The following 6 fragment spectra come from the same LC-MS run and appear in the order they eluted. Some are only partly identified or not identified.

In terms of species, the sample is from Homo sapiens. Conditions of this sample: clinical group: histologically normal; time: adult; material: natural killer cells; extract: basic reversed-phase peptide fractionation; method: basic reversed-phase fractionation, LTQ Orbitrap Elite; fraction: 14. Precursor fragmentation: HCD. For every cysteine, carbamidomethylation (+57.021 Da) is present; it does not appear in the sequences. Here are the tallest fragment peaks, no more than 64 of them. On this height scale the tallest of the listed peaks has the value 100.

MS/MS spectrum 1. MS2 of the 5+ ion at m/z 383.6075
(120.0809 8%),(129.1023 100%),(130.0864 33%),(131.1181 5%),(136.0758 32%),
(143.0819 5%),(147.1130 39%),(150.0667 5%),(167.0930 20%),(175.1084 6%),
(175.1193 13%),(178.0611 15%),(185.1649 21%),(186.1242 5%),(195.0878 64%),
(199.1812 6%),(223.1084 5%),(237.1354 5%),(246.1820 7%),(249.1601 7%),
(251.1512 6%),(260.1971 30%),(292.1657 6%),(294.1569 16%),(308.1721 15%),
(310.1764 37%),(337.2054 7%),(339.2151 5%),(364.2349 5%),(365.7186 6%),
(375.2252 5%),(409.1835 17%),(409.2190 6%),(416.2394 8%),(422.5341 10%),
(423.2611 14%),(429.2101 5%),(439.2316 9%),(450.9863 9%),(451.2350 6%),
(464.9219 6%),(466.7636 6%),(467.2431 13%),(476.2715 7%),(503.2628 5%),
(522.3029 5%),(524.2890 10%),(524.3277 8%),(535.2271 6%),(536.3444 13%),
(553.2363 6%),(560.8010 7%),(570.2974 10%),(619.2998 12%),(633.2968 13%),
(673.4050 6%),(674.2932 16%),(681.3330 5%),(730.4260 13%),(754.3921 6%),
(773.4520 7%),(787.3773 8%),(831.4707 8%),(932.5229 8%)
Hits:
* IGHVDSGKSTTTGHLIYK (99%)
Modifications: none
Bonds covered: 12 of 17
Neutral mass: 1913.001 Da
Annotation:
(120.0809 8%) <?>,(129.1023 100%) <y1-H2O>,(130.0864 33%) <y1-NH3>,(131.1181 5%) <?>,(136.0758 32%) <imm. Y>,
(143.0819 5%) <?>,(147.1130 39%) <y1>,(150.0667 5%) <?>,(167.0930 20%) <?>,(175.1084 6%) <?>,
(175.1193 13%) <?>,(178.0611 15%) <?>,(185.1649 21%) <?>,(186.1242 5%) <?>,(195.0878 64%) <?>,
(199.1812 6%) <?>,(223.1084 5%) <?>,(237.1354 5%) <?>,(246.1820 7%) <?>,(249.1601 7%) <?>,
(251.1512 6%) <?>,(260.1971 30%) <?>,(292.1657 6%) <y2-H2O>,(294.1569 16%) <internal GHV>,(308.1721 15%) <b3>,
(310.1764 37%) <y2>,(337.2054 7%) <y5++>,(339.2151 5%) <?>,(364.2349 5%) <internal HLI>,(365.7186 6%) <y6++>,
(375.2252 5%) <?>,(409.1835 17%) <internal GHVD>,(409.2190 6%) <internal TGHL>,(416.2394 8%) <y7++>,(422.5341 10%) <?>,
(423.2611 14%) <y3>,(429.2101 5%) <?>,(439.2316 9%) <?>,(450.9863 9%) <?>,(451.2350 6%) <?>,
(464.9219 6%) <y13+++>,(466.7636 6%) <y8++>,(467.2431 13%) <?>,(476.2715 7%) <?>,(503.2628 5%) <y14+++>,
(522.3029 5%) <?>,(524.2890 10%) <?>,(524.3277 8%) <?>,(535.2271 6%) <?>,(536.3444 13%) <y4>,
(553.2363 6%) <?>,(560.8010 7%) <y10++>,(570.2974 10%) <?>,(619.2998 12%) <?>,(633.2968 13%) <?>,
(673.4050 6%) <y5>,(674.2932 16%) <?>,(681.3330 5%) <b14-NH3++>,(730.4260 13%) <y6>,(754.3921 6%) <y14++>,
(773.4520 7%) <?>,(787.3773 8%) <?>,(831.4707 8%) <y7>,(932.5229 8%) <y8>

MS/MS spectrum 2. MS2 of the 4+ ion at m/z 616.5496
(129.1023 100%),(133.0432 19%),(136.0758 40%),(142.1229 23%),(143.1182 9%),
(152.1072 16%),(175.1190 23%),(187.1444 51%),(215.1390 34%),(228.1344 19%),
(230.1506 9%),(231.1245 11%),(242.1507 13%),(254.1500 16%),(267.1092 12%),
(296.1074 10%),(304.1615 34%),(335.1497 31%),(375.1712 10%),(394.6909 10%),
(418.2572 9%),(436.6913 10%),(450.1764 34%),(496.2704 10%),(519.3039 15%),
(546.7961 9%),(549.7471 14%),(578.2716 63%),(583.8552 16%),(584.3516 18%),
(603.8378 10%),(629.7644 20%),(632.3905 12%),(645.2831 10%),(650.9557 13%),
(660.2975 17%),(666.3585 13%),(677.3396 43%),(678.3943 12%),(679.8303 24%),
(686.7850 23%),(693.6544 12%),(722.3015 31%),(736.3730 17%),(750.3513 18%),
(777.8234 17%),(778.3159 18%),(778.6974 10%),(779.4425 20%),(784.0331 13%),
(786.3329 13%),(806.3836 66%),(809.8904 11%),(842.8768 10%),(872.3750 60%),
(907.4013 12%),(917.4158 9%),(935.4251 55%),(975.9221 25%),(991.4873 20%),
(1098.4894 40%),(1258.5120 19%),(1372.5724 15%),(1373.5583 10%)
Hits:
* LTGIKHELQANCYEEVKDRC (99%)
Modifications: only the fixed ones
Bonds covered: 17 of 19
Neutral mass: 2462.169 Da
Annotation:
(129.1023 100%) <?>,(133.0432 19%) <imm. C(cam)>,(136.0758 40%) <imm. Y>,(142.1229 23%) <?>,(143.1182 9%) <?>,
(152.1072 16%) <?>,(175.1190 23%) <?>,(187.1444 51%) <a2>,(215.1390 34%) <b2>,(228.1344 19%) <?>,
(230.1506 9%) <?>,(231.1245 11%) <?>,(242.1507 13%) <internal LQ>,(254.1500 16%) <b3-H2O>,(267.1092 12%) <internal HE>,
(296.1074 10%) <?>,(304.1615 34%) <?>,(335.1497 31%) <y2>,(375.1712 10%) <?>,(394.6909 10%) <y6-H2O++>,
(418.2572 9%) <?>,(436.6913 10%) <?>,(450.1764 34%) <y3>,(496.2704 10%) <?>,(519.3039 15%) <?>,
(546.7961 9%) <?>,(549.7471 14%) <y8++>,(578.2716 63%) <y4>,(583.8552 16%) <?>,(584.3516 18%) <?>,
(603.8378 10%) <?>,(629.7644 20%) <y9++>,(632.3905 12%) <b6-H2O>,(645.2831 10%) <?>,(650.9557 13%) <y15+++>,
(660.2975 17%) <?>,(666.3585 13%) <?>,(677.3396 43%) <y5>,(678.3943 12%) <?>,(679.8303 24%) <?>,
(686.7850 23%) <y10++>,(693.6544 12%) <y16+++>,(722.3015 31%) <y11++>,(736.3730 17%) <?>,(750.3513 18%) <y18+++>,
(777.8234 17%) <y12-NH3++>,(778.3159 18%) <?>,(778.6974 10%) <?>,(779.4425 20%) <b7>,(784.0331 13%) <y19+++>,
(786.3329 13%) <y12++>,(806.3836 66%) <y6>,(809.8904 11%) <?>,(842.8768 10%) <y13++>,(872.3750 60%) <?>,
(907.4013 12%) <y14++>,(917.4158 9%) <y7-H2O>,(935.4251 55%) <y7>,(975.9221 25%) <y15++>,(991.4873 20%) <?>,
(1098.4894 40%) <y8>,(1258.5120 19%) <y9>,(1372.5724 15%) <y10>,(1373.5583 10%) <?>

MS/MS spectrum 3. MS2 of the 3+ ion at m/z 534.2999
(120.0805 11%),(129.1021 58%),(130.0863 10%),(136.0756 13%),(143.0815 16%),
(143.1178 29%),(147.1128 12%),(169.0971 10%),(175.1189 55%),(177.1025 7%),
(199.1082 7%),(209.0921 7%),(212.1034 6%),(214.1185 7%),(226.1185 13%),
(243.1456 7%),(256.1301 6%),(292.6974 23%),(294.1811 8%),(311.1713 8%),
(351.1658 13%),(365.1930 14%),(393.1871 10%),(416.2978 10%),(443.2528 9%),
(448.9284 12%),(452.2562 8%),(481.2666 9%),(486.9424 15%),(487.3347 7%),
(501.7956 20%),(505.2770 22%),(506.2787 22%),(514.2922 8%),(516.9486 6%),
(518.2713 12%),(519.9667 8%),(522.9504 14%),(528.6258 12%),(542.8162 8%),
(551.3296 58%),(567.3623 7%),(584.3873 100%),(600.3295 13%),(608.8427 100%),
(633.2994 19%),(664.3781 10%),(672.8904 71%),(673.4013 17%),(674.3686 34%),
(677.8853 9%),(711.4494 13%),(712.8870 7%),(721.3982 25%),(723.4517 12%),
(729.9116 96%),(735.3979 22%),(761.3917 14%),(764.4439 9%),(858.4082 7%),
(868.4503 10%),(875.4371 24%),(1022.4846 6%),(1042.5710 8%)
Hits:
* (carb)-VNKDVFRDPALKR (99%)
Modifications: carbamylation on the N-terminus
Bonds covered: 9 of 12
Neutral mass: 1599.878 Da
Annotation:
(120.0805 11%) <imm. F>,(129.1021 58%) <?>,(130.0863 10%) <?>,(136.0756 13%) <?>,(143.0815 16%) <b1>,
(143.1178 29%) <?>,(147.1128 12%) <?>,(169.0971 10%) <internal PA>,(175.1189 55%) <y1>,(177.1025 7%) <?>,
(199.1082 7%) <?>,(209.0921 7%) <?>,(212.1034 6%) <?>,(214.1185 7%) <?>,(226.1185 13%) <?>,
(243.1456 7%) <internal NK>,(256.1301 6%) <?>,(292.6974 23%) <y5++>,(294.1811 8%) <?>,(311.1713 8%) <?>,
(351.1658 13%) <?>,(365.1930 14%) <?>,(393.1871 10%) <?>,(416.2978 10%) <y3>,(443.2528 9%) <?>,
(448.9284 12%) <y11+++>,(452.2562 8%) <?>,(481.2666 9%) <?>,(486.9424 15%) <y12+++>,(487.3347 7%) <y4>,
(501.7956 20%) <y8++>,(505.2770 22%) <?>,(506.2787 22%) <?>,(514.2922 8%) <?>,(516.9486 6%) <?>,
(518.2713 12%) <internal DVFR>,(519.9667 8%) <?>,(522.9504 14%) <?>,(528.6258 12%) <precursor-NH3+++>,(542.8162 8%) <y9-NH3++>,
(551.3296 58%) <y9++>,(567.3623 7%) <y5-NH3>,(584.3873 100%) <y5>,(600.3295 13%) <y10-NH3++>,(608.8427 100%) <y10++>,
(633.2994 19%) <?>,(664.3781 10%) <y11-NH3++>,(672.8904 71%) <y11++>,(673.4013 17%) <?>,(674.3686 34%) <?>,
(677.8853 9%) <?>,(711.4494 13%) <?>,(712.8870 7%) <?>,(721.3982 25%) <y12-NH3++>,(723.4517 12%) <?>,
(729.9116 96%) <y12++>,(735.3979 22%) <?>,(761.3917 14%) <?>,(764.4439 9%) <?>,(858.4082 7%) <?>,
(868.4503 10%) <?>,(875.4371 24%) <?>,(1022.4846 6%) <?>,(1042.5710 8%) <?>

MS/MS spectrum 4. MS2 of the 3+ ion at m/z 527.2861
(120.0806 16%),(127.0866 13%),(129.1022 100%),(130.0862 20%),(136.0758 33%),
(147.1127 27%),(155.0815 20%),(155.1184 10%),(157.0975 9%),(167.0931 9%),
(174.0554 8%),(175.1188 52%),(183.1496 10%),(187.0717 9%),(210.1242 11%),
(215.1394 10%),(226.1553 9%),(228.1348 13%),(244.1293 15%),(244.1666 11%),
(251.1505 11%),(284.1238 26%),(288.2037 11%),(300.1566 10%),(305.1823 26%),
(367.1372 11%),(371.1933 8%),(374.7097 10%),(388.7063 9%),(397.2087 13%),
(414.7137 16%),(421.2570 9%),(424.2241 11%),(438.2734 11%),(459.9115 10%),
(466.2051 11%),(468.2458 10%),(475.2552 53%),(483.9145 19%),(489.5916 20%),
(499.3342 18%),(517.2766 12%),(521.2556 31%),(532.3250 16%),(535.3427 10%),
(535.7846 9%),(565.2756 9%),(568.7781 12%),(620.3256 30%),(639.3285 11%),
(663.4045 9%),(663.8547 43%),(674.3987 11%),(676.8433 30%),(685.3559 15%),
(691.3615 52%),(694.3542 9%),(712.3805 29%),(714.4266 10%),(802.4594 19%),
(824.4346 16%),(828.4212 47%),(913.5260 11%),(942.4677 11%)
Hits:
* (carb)-LPGELAKHAVSEGTK (99%)
Modifications: carbamylation on the N-terminus
Bonds covered: 8 of 14
Neutral mass: 1578.836 Da
Annotation:
(120.0806 16%) <?>,(127.0866 13%) <?>,(129.1022 100%) <a1>,(130.0862 20%) <y1-NH3>,(136.0758 33%) <?>,
(147.1127 27%) <y1>,(155.0815 20%) <?>,(155.1184 10%) <?>,(157.0975 9%) <b1>,(167.0931 9%) <?>,
(174.0554 8%) <?>,(175.1188 52%) <?>,(183.1496 10%) <?>,(187.0717 9%) <?>,(210.1242 11%) <?>,
(215.1394 10%) <?>,(226.1553 9%) <a2>,(228.1348 13%) <?>,(244.1293 15%) <?>,(244.1666 11%) <?>,
(251.1505 11%) <?>,(284.1238 26%) <internal PGE>,(288.2037 11%) <?>,(300.1566 10%) <internal GEL>,(305.1823 26%) <y3>,
(367.1372 11%) <?>,(371.1933 8%) <internal GELA>,(374.7097 10%) <?>,(388.7063 9%) <?>,(397.2087 13%) <internal PGEL>,
(414.7137 16%) <y8++>,(421.2570 9%) <?>,(424.2241 11%) <?>,(438.2734 11%) <?>,(459.9115 10%) <?>,
(466.2051 11%) <?>,(468.2458 10%) <internal PGELA>,(475.2552 53%) <y14+++>,(483.9145 19%) <?>,(489.5916 20%) <?>,
(499.3342 18%) <?>,(517.2766 12%) <?>,(521.2556 31%) <y5>,(532.3250 16%) <?>,(535.3427 10%) <?>,
(535.7846 9%) <?>,(565.2756 9%) <?>,(568.7781 12%) <?>,(620.3256 30%) <y6>,(639.3285 11%) <?>,
(663.4045 9%) <?>,(663.8547 43%) <y13++>,(674.3987 11%) <?>,(676.8433 30%) <?>,(685.3559 15%) <?>,
(691.3615 52%) <y7>,(694.3542 9%) <?>,(712.3805 29%) <y14++>,(714.4266 10%) <?>,(802.4594 19%) <?>,
(824.4346 16%) <?>,(828.4212 47%) <y8>,(913.5260 11%) <?>,(942.4677 11%) <?>

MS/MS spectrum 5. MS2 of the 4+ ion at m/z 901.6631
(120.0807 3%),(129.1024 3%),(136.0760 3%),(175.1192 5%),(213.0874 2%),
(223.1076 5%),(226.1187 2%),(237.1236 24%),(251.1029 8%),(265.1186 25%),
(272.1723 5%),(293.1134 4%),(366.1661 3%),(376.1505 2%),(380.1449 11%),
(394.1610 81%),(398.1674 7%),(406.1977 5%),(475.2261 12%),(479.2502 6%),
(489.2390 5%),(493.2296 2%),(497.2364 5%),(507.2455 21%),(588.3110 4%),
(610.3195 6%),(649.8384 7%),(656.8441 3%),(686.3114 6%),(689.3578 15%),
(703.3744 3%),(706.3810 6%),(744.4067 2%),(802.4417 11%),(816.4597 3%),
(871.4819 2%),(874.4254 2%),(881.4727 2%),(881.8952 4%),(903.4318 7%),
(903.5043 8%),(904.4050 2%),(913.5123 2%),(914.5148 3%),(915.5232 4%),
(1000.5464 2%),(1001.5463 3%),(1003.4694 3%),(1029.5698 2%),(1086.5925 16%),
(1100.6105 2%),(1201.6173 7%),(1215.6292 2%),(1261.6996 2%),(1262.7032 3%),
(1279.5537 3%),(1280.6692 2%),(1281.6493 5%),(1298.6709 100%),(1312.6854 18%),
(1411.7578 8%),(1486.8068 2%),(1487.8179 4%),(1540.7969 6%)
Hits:
* DFEQEMATAASSSSLEKSYELPDGQVITIGNER picked at isotope +1 (60%)
* DFEQ(deam)EMATAASSSSLEKSYELPDGQVITIGNER (30%)
The 1 Da shift has two readings: isotope or deamidation.
Neutral mass: 3602.623 Da (M+1 peak)
Annotation (top candidate):
(120.0807 3%) <imm. F>,(129.1024 3%) <?>,(136.0760 3%) <imm. Y>,(175.1192 5%) <y1>,(213.0874 2%) <?>,
(223.1076 5%) <?>,(226.1187 2%) <?>,(237.1236 24%) <?>,(251.1029 8%) <?>,(265.1186 25%) <?>,
(272.1723 5%) <?>,(293.1134 4%) <?>,(366.1661 3%) <?>,(376.1505 2%) <?>,(380.1449 11%) <internal SYE>,
(394.1610 81%) <?>,(398.1674 7%) <internal PDGQ>,(406.1977 5%) <internal YEL>,(475.2261 12%) <y4>,(479.2502 6%) <?>,
(489.2390 5%) <?>,(493.2296 2%) <internal SYEL>,(497.2364 5%) <internal PDGQV>,(507.2455 21%) <?>,(588.3110 4%) <y5>,
(610.3195 6%) <internal PDGQVI>,(649.8384 7%) <y12++>,(656.8441 3%) <?>,(686.3114 6%) <?>,(689.3578 15%) <y6>,
(703.3744 3%) <?>,(706.3810 6%) <y13++>,(744.4067 2%) <?>,(802.4417 11%) <y7>,(816.4597 3%) <?>,
(871.4819 2%) <?>,(874.4254 2%) <?>,(881.4727 2%) <?>,(881.8952 4%) <?>,(903.4318 7%) <?>,
(903.5043 8%) <?>,(904.4050 2%) <?>,(913.5123 2%) <?>,(914.5148 3%) <?>,(915.5232 4%) <?>,
(1000.5464 2%) <?>,(1001.5463 3%) <?>,(1003.4694 3%) <?>,(1029.5698 2%) <y9>,(1086.5925 16%) <y10>,
(1100.6105 2%) <?>,(1201.6173 7%) <y11>,(1215.6292 2%) <?>,(1261.6996 2%) <?>,(1262.7032 3%) <?>,
(1279.5537 3%) <?>,(1280.6692 2%) <y12-H2O>,(1281.6493 5%) <y12-NH3>,(1298.6709 100%) <y12>,(1312.6854 18%) <?>,
(1411.7578 8%) <y13>,(1486.8068 2%) <?>,(1487.8179 4%) <?>,(1540.7969 6%) <y14>

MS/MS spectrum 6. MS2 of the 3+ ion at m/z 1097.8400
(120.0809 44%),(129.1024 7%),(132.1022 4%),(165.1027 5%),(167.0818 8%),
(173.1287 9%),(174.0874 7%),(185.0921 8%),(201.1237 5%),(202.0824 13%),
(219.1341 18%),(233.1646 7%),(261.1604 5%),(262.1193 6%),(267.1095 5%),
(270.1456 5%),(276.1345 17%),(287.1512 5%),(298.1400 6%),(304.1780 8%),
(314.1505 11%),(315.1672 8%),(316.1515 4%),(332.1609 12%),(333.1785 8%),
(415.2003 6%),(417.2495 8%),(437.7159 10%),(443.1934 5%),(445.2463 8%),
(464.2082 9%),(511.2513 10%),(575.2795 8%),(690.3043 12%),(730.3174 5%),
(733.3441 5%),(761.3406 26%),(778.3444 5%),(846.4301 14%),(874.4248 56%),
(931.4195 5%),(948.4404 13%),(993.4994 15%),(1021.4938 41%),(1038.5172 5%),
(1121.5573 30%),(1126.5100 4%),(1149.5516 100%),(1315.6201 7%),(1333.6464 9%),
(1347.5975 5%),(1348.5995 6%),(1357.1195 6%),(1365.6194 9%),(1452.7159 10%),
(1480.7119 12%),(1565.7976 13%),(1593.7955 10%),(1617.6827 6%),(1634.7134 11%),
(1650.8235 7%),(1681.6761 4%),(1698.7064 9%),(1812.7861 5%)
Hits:
* FRCPEALFQPSFLGM(ox)ESCGIHETTFNSI (99%)
Modifications: oxidation on M15
Bonds covered: 16 of 27
Neutral mass: 3290.498 Da
Annotation:
(120.0809 44%) <imm. F>,(129.1024 7%) <?>,(132.1022 4%) <y1>,(165.1027 5%) <?>,(167.0818 8%) <internal PS-H2O>,
(173.1287 9%) <?>,(174.0874 7%) <internal NS-CO>,(185.0921 8%) <internal PS>,(201.1237 5%) <y2-H2O>,(202.0824 13%) <internal NS>,
(219.1341 18%) <y2>,(233.1646 7%) <internal LF-CO>,(261.1604 5%) <internal LF>,(262.1193 6%) <internal FN>,(267.1095 5%) <internal HE>,
(270.1456 5%) <?>,(276.1345 17%) <internal FQ>,(287.1512 5%) <b2-NH3>,(298.1400 6%) <internal PEA>,(304.1780 8%) <b2>,
(314.1505 11%) <internal PSF-H2O>,(315.1672 8%) <y3-H2O>,(316.1515 4%) <y3-NH3>,(332.1609 12%) <internal PSF>,(333.1785 8%) <y3>,
(415.2003 6%) <?>,(417.2495 8%) <?>,(437.7159 10%) <b7++>,(443.1934 5%) <?>,(445.2463 8%) <internal PSFL>,
(464.2082 9%) <b3>,(511.2513 10%) <b8++>,(575.2795 8%) <b9++>,(690.3043 12%) <b5>,(730.3174 5%) <?>,
(733.3441 5%) <a6>,(761.3406 26%) <b6>,(778.3444 5%) <?>,(846.4301 14%) <a7>,(874.4248 56%) <b7>,
(931.4195 5%) <y8-NH3>,(948.4404 13%) <y8>,(993.4994 15%) <a8>,(1021.4938 41%) <b8>,(1038.5172 5%) <?>,
(1121.5573 30%) <a9>,(1126.5100 4%) <?>,(1149.5516 100%) <b9>,(1315.6201 7%) <b11-H2O>,(1333.6464 9%) <b11>,
(1347.5975 5%) <y12-H2O>,(1348.5995 6%) <y12-H2O 13C>,(1357.1195 6%) <y24-H2O++>,(1365.6194 9%) <y12>,(1452.7159 10%) <a12>,
(1480.7119 12%) <b12>,(1565.7976 13%) <a13>,(1593.7955 10%) <b13>,(1617.6827 6%) <?>,(1634.7134 11%) <y15-CH4SO>,
(1650.8235 7%) <b14>,(1681.6761 4%) <y15-NH3>,(1698.7064 9%) <y15>,(1812.7861 5%) <?>